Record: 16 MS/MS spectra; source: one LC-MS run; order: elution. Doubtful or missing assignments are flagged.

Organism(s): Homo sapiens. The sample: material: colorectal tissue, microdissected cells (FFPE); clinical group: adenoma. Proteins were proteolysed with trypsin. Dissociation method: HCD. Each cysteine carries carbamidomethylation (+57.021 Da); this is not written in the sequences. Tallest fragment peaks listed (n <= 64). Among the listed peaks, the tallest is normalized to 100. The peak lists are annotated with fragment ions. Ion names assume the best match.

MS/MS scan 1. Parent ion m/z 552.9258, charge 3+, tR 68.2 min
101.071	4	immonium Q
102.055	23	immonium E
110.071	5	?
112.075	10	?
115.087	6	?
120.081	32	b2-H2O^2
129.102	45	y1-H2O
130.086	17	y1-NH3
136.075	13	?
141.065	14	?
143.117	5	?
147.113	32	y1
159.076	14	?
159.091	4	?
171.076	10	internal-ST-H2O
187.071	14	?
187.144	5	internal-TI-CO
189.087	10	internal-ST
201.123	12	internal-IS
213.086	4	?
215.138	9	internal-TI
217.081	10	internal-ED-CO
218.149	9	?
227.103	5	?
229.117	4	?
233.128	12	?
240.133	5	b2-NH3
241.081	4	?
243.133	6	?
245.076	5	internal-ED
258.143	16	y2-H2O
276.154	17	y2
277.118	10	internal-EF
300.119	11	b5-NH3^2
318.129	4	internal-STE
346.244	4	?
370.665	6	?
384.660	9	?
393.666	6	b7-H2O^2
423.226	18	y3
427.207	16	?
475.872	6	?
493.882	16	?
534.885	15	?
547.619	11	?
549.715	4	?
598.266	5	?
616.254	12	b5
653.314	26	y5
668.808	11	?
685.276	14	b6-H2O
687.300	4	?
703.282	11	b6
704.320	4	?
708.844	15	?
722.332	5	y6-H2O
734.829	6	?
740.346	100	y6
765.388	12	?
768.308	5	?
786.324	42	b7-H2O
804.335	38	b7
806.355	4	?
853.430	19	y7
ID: KQEDDSTISTEFEK (confidence 99%)
Molecular formula: C69H109N17O30

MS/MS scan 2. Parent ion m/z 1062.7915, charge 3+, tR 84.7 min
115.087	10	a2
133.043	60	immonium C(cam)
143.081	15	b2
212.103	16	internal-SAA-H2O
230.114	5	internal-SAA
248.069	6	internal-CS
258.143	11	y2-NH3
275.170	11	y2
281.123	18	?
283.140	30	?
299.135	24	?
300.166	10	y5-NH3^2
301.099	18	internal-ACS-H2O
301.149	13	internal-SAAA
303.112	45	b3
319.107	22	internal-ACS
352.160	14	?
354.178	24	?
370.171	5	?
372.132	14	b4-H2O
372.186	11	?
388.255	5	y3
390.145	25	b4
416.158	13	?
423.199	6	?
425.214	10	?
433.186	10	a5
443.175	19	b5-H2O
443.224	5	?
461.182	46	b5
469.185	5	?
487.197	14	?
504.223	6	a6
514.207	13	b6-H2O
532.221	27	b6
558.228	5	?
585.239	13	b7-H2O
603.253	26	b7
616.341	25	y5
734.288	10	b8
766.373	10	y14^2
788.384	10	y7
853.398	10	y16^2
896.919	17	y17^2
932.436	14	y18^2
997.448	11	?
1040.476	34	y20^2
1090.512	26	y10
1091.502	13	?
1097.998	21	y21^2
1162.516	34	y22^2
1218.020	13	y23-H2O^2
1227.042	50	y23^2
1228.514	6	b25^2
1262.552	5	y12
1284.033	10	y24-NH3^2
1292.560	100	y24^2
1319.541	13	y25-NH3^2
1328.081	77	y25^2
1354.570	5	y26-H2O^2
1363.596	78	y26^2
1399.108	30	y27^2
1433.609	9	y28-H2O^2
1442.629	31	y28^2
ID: AACSAAAMEEDSEASSSRIGDSSQGDNNLQK (confidence 99%)
Molecular formula: C122H200N40O56S2

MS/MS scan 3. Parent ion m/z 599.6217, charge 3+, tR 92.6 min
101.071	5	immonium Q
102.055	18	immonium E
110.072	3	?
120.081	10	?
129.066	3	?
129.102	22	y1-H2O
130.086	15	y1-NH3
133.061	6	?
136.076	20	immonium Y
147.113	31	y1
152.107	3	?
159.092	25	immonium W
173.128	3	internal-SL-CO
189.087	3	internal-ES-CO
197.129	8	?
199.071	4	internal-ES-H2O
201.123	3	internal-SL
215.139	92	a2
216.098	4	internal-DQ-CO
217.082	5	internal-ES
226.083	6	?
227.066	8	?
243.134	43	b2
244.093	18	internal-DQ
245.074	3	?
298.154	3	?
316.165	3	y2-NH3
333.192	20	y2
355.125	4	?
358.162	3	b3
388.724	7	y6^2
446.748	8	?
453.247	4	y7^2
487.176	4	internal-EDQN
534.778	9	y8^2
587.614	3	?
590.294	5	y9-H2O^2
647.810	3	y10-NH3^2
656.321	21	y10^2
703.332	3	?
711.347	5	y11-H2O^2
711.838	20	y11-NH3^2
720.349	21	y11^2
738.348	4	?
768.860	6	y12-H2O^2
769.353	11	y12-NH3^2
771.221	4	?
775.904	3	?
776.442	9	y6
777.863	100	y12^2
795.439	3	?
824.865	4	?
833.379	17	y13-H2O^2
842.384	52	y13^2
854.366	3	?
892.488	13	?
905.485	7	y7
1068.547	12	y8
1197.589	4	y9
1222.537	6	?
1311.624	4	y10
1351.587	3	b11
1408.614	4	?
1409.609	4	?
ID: LEDQNEYESRSLWK (confidence 99%)
Molecular formula: C78H117N21O28

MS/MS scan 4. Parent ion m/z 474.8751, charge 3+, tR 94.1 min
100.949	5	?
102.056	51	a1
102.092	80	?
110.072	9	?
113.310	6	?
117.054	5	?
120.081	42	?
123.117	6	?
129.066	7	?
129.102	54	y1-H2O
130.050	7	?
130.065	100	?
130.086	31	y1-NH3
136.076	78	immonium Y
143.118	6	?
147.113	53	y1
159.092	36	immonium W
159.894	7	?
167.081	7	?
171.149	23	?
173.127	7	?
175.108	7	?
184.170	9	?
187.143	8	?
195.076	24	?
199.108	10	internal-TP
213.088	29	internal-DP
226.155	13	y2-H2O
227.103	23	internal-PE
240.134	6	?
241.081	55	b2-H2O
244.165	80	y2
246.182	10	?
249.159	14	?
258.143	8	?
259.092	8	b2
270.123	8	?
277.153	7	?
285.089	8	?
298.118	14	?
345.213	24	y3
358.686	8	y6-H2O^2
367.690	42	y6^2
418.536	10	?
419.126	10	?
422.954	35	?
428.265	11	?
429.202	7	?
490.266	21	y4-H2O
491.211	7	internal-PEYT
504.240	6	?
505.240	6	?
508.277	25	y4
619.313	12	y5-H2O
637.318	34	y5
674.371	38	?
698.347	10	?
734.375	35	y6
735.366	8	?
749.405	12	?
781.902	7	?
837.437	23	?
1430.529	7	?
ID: EEEWDPEYTPK (confidence 99%)
Molecular formula: C64H87N13O24

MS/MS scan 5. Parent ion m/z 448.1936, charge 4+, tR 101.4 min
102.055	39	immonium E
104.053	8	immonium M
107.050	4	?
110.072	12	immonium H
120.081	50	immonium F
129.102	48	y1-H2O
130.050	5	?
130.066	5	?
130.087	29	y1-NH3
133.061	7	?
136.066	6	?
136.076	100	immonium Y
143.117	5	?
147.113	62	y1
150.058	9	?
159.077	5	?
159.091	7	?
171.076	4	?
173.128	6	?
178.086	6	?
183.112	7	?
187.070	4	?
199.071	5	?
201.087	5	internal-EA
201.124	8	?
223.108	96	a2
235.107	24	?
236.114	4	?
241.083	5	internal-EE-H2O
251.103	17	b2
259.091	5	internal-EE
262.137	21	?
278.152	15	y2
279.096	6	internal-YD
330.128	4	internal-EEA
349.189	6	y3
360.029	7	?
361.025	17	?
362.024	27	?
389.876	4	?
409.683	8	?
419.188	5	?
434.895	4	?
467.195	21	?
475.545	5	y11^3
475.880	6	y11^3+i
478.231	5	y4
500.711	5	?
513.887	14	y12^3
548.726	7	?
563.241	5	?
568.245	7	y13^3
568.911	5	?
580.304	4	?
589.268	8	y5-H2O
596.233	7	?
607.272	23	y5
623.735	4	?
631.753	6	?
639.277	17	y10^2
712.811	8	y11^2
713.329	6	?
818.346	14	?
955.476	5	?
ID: SYDFFRHDN[Deamidated]EEAMK (confidence 99%)
Molecular formula: C78H108N20O27S

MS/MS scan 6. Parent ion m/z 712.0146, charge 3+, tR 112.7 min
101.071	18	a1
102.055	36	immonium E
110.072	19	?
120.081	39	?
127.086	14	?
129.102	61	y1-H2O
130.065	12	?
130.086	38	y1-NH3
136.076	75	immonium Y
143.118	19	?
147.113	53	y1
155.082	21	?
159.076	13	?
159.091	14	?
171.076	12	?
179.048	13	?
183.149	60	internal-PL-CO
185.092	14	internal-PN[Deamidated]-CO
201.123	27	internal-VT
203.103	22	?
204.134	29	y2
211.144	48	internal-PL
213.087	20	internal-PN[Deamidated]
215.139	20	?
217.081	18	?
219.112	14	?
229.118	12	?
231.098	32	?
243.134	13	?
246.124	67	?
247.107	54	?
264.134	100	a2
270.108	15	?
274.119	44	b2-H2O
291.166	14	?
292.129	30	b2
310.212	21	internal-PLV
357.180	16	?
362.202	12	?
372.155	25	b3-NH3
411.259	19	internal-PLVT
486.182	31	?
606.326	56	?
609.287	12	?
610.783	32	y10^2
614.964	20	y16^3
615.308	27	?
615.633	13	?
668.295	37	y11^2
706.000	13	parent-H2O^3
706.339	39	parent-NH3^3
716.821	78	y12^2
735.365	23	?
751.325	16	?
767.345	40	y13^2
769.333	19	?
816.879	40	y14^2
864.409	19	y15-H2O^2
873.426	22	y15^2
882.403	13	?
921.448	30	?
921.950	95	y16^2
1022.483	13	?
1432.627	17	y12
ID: QYPLVTPN[Deamidated]EERNVMEEGK (confidence 80%) or QYPLVTPNEERN[Deamidated]VMEEGK (confidence 10%)
Localization is not certain.

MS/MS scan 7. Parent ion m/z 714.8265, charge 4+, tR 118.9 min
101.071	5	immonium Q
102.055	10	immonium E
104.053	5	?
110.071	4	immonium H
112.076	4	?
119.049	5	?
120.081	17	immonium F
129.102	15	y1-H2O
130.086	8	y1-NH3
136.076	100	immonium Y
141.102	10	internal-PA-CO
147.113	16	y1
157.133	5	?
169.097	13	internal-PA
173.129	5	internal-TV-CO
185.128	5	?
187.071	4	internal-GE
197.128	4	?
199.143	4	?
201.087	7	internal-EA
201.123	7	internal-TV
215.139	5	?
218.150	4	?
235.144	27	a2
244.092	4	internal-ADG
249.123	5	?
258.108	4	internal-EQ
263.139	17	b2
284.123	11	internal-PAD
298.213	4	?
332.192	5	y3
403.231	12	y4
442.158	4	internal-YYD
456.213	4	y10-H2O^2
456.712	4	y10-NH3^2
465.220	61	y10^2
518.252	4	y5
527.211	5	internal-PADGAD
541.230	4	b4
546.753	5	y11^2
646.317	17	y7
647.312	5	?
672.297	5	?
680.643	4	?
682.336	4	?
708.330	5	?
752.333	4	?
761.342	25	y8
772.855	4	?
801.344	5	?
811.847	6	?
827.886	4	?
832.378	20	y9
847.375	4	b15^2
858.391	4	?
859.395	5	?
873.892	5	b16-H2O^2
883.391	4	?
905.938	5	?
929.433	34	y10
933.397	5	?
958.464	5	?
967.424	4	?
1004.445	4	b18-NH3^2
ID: VYYDGTVEQHPFGEAAYPADGADAGQK (confidence 99%)
Molecular formula: C127H178N32O44

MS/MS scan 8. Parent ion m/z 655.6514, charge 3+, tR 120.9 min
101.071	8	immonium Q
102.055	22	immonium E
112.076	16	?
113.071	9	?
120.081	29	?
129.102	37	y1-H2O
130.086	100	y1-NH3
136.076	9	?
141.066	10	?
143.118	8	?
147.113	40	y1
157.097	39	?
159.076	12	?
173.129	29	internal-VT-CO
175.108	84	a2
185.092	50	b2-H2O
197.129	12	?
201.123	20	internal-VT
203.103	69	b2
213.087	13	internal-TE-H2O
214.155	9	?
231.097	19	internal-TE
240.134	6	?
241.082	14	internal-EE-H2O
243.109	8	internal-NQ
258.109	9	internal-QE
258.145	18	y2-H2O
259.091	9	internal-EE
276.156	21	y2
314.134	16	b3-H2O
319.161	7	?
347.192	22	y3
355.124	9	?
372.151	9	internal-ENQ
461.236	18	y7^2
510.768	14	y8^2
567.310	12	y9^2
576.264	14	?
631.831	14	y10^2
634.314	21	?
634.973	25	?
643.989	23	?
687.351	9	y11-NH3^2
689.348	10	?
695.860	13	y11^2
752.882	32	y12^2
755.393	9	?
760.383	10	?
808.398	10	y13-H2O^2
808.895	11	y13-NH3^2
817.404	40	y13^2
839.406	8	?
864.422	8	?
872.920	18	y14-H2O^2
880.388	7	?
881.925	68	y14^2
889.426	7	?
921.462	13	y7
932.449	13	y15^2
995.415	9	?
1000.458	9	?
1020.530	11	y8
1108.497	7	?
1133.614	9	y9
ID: TTEENQELVTRWMAEK (confidence 99%)
Molecular formula: C83H133N23O30S

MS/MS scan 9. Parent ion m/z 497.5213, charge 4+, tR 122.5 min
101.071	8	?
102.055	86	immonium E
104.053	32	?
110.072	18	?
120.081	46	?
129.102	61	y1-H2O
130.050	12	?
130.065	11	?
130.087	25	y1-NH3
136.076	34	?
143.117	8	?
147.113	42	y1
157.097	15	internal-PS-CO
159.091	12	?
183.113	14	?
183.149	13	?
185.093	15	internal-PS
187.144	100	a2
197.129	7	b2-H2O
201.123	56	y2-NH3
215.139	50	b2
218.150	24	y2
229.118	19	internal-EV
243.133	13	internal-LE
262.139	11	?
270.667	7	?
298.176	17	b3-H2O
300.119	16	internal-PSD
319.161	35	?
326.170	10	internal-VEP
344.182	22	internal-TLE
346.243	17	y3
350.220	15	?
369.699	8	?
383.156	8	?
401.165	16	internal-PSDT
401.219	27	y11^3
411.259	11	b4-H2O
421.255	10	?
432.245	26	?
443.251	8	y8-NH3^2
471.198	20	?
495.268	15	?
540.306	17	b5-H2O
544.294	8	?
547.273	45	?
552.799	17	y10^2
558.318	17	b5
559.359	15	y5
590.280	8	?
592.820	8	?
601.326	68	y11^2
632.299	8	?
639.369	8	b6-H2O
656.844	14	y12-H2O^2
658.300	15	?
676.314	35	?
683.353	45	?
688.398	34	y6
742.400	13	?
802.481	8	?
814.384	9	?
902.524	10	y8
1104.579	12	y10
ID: TITLEVEPSDTIENVKAK (confidence 99%)
Molecular formula: C86H147N21O32

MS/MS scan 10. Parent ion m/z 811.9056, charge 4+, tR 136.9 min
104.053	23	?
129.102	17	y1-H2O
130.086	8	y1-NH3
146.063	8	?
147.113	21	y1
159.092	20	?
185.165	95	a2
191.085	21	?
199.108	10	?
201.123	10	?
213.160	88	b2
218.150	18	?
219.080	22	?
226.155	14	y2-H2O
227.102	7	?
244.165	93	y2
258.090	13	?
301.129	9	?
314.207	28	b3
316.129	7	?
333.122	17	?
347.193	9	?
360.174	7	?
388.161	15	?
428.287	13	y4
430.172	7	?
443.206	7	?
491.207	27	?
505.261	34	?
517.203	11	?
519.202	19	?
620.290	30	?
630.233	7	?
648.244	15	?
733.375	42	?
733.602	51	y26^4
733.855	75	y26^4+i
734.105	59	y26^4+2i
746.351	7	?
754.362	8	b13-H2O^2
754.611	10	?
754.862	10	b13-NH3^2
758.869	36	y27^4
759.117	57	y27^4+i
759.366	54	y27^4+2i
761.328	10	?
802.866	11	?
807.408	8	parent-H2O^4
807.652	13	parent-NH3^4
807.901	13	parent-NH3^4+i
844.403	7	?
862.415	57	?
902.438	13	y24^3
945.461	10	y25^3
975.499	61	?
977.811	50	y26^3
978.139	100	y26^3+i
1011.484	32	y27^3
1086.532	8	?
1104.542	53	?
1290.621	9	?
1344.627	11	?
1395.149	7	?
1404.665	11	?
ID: LVTPEDDELDELRPGQRQAEPTPDDALPK (confidence 90%)
Molecular formula: C138H222N38O52

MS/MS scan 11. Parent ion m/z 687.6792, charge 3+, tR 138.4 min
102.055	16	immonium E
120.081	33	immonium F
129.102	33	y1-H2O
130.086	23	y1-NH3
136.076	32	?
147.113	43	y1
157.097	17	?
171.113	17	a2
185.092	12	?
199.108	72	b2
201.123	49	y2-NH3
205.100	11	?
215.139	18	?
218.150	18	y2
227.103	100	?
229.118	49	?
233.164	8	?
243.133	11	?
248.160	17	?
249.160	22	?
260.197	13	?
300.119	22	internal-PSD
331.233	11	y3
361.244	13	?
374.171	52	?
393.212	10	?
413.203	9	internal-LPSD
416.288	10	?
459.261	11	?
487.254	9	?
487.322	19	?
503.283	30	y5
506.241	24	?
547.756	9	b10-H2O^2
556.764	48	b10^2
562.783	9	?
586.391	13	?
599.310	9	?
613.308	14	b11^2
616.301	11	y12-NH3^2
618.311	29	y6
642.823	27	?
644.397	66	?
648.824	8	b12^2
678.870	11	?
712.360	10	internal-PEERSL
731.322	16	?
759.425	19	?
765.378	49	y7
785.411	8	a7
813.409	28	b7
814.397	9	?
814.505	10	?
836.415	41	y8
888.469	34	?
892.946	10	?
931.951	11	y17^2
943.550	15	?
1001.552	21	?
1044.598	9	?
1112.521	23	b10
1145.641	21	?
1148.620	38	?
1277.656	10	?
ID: TPEERSLPSDLAFN[Deamidated]GDLAK (confidence 99%)
Molecular formula: C89H141N23O33

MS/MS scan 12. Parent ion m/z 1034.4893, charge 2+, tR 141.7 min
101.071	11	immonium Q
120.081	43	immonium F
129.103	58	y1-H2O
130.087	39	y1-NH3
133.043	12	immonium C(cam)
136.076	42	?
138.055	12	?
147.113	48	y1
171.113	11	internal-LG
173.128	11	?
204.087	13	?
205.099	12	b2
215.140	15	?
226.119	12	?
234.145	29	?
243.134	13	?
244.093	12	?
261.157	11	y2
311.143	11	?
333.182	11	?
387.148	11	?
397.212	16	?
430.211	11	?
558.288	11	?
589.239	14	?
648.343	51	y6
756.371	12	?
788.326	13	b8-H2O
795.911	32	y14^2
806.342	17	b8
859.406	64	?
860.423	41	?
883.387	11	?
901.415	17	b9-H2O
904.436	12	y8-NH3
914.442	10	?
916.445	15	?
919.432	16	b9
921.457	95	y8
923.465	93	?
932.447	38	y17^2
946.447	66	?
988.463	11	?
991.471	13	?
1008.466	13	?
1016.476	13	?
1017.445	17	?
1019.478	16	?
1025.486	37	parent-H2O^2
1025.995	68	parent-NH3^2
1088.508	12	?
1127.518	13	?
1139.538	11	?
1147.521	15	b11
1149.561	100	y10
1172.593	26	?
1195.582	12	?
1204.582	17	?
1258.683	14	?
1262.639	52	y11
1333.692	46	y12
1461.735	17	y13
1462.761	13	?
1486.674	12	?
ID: GFGTDEQAIIDCLGSRSNK (confidence 99%)
Molecular formula: C85H138N26O32S

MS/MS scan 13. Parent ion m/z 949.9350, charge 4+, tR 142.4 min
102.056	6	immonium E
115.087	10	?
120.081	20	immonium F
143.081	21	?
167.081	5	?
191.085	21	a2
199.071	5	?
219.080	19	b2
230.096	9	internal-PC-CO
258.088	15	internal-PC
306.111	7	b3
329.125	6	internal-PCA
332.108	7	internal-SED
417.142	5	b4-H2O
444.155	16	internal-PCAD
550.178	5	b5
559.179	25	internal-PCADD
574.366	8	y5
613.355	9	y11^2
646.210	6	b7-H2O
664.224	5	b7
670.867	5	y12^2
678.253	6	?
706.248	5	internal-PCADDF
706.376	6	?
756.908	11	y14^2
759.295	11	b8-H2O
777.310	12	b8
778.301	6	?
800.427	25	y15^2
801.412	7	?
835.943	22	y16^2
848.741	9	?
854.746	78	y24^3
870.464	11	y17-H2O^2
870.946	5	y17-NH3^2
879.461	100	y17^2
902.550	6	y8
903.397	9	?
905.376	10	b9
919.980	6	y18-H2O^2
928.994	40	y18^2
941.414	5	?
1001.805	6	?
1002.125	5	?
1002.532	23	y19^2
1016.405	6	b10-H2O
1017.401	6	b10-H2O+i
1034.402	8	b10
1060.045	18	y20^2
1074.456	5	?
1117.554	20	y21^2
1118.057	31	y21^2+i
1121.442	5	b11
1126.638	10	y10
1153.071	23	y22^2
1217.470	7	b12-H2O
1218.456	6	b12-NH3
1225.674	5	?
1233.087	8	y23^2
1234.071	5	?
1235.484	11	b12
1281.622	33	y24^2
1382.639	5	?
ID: SMSEDGGLQESNPCADDFVSASTADVSHTNLGTIRK (confidence 99%)
Molecular formula: C154H246N46O62S2

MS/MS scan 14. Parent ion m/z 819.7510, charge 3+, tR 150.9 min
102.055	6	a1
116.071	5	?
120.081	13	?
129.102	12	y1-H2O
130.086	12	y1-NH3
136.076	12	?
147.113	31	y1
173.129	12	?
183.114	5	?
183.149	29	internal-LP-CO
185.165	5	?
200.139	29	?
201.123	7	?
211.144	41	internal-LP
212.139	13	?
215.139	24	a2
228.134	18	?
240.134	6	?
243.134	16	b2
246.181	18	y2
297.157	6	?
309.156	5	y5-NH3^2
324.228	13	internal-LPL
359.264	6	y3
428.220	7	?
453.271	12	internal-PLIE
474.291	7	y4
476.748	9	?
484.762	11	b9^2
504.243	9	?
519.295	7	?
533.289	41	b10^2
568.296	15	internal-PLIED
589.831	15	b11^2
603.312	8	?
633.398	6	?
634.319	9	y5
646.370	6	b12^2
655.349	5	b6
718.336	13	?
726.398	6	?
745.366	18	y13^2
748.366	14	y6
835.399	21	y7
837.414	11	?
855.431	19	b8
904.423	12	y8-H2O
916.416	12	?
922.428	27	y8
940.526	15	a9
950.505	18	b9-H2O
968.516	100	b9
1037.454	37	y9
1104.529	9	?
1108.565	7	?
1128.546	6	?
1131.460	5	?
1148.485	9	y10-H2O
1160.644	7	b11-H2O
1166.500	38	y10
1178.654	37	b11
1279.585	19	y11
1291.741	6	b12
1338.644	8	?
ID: ELANAREALPLIEDSSNCDIVK (confidence 98%)
Molecular formula: C103H173N29O38S

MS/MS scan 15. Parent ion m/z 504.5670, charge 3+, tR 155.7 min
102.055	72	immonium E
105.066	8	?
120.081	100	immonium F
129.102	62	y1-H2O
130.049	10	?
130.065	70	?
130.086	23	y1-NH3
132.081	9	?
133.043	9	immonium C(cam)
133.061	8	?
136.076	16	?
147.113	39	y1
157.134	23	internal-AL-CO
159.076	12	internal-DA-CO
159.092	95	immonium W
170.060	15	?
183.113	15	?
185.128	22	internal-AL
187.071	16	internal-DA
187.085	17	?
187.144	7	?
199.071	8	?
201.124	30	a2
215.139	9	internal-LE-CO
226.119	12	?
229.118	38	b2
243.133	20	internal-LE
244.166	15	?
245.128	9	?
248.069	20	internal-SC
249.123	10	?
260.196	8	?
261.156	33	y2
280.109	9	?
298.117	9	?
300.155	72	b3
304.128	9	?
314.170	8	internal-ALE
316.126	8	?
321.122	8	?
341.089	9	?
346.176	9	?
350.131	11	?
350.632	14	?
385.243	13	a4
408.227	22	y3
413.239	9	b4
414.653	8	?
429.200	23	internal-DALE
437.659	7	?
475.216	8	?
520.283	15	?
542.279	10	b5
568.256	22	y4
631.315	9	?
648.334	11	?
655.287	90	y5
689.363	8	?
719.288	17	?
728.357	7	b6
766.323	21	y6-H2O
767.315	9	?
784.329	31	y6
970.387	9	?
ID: LDALEWESCFNK (confidence 99%)
Molecular formula: C67H98N16O22S

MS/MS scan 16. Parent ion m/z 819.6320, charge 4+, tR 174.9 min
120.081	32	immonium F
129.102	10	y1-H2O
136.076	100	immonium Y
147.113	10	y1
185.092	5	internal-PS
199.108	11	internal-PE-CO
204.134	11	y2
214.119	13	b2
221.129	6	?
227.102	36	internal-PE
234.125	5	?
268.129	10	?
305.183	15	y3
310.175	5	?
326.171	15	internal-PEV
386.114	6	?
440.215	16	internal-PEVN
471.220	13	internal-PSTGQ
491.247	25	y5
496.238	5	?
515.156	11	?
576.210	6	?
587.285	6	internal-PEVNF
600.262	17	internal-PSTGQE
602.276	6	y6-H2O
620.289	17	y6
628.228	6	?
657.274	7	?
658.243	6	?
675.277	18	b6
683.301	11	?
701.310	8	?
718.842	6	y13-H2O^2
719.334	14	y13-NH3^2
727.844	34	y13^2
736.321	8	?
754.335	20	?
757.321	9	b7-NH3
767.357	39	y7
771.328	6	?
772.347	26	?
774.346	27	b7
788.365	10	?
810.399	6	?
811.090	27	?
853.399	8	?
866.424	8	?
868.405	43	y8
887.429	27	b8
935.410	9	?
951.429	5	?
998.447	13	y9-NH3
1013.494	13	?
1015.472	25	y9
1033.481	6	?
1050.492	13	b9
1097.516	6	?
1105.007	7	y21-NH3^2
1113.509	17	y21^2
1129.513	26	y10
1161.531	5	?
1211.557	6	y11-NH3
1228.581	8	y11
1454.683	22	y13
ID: VNCTAEVLYPSTGQETAPEVNFTFEGETGK (confidence 99%)
Molecular formula: C142H215N35O52S